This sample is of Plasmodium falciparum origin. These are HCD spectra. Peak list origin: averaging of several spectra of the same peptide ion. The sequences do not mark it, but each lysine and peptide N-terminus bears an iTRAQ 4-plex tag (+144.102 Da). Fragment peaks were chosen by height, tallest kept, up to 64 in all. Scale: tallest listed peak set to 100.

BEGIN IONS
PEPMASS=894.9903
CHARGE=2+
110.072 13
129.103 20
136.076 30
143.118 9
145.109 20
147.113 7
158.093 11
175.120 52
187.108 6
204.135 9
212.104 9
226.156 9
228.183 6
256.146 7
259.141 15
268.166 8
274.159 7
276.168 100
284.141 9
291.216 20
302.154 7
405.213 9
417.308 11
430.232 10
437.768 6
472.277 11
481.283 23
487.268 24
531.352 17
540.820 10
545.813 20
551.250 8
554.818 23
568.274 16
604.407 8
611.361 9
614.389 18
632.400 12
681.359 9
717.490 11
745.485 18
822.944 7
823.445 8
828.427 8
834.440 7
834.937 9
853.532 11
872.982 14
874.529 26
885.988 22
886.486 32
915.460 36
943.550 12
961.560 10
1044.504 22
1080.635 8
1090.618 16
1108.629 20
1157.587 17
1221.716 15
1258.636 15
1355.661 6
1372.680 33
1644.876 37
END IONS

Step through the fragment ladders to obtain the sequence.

Precursor m/z 894.9903 at 2+ works out to 1787.966 Da neutral mass.

We read the y series from the C-terminus, starting from water plus a proton (19.018):
y1 175.120: +156.102 = R
y2 276.168: +101.048 = T
y3 405.213: +129.045 = E
y4 568.274: +163.061 = Y
y5 681.359: +113.085 = L/I
y6 828.427: +147.068 = F
y7 915.460: +87.033 = S
y8 1044.504: +129.044 = E
y9 1157.587: +113.083 = L/I
y10 1258.636: +101.049 = T
y11 1372.680: +114.044 = N
From the end of the y ladder to the whole peptide (MH+): 416.29 = K(+144.10) with the terminal +144.10

b series, N-terminal residue first, counted from a proton (1.007):
b1 417.308: +416.301 = K(+144.10) with the terminal +144.10
b2 531.352: +114.044 = N
b3 632.400: +101.048 = T
b4 745.485: +113.085 = L/I
b5 874.529: +129.044 = E
b6 961.560: +87.031 = S
b7 1108.629: +147.069 = F
b8 1221.716: +113.087 = L/I

It matches KNTLESFIYETR, which is 1787.966 Da by calculation. Caveat: nothing in these steps tells L from I.

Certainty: very high
Interpreted peaks: 136.076 is Imm-Y, 145.109 is intact tag, 158.093 is y1-17, 175.120 is y1, 259.141 is y2-17, 276.168 is y2, 405.213 is y3, 417.308 is b1, 472.277 is b6-18^2+, 481.283 is b6^2+, 531.352 is b2, 545.813 is b7-18^2+, 551.250 is y4-17, 554.818 is b7^2+, 568.274 is y4, 604.407 is a3, 611.361 is b8^2+, 614.389 is b3-18, 632.400 is b3, 681.359 is y5, 717.490 is a4, 745.485 is b4, 828.427 is y6, 874.529 is b5, 885.988 is precursor-18^2+, 886.486 is precursor-17^2+, 915.460 is y7, 943.550 is b6-18, 961.560 is b6, 1044.504 is y8, 1080.635 is a7, 1090.618 is b7-18, 1108.629 is b7, 1157.587 is y9, 1221.716 is b8, 1258.636 is y10, 1355.661 is y11-17, 1372.680 is y11